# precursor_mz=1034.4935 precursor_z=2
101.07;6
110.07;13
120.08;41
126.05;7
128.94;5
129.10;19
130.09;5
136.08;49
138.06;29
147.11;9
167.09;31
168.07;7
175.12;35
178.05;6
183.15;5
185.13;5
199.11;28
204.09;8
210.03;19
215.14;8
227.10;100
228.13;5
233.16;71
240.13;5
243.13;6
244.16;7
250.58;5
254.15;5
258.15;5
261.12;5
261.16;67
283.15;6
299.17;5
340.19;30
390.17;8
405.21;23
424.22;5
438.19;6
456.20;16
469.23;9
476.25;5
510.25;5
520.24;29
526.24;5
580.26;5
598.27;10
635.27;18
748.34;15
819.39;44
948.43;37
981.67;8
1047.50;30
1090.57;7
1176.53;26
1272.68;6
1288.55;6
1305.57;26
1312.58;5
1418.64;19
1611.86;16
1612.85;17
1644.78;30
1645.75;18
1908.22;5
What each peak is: 120.08 F immonium, 136.08 Y immonium, 175.12 y1+, 185.13 int AL, 199.11 int PE-CO, 215.14 int EI-CO, 227.10 int PE, 233.16 a2+, 243.13 int EI, 261.12 int YP, 261.16 b2+, 340.19 int PEI, 390.17 int YPE, 405.21 y3+, 424.22 b3+, 469.23 int PEIE, 520.24 y4+, 580.26 y10-NH3++, 598.27 int PEIEE, 635.27 y5+, 748.34 y6+, 819.39 y7+, 948.43 y8+, 1047.50 y9+, 1176.53 y10+, 1288.55 y11-NH3+, 1305.57 y11+, 1418.64 y12+, 1644.78 y14+, 1645.75 b14-H2O+
Peptide: IFYPEIEEVQ[Deamidated]ALDDTER
Reliability: 0.99
PTMs: deamidation on Q10
Precursor mass error: +1.9 ppm
Intensity explained: 72%
Protein's organism: Homo sapiens

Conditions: The sample was sourced from Homo sapiens. Experimental condition: material: ejaculated spermatozoa. Protease for the digest: trypsin. Fragmentation used: HCD.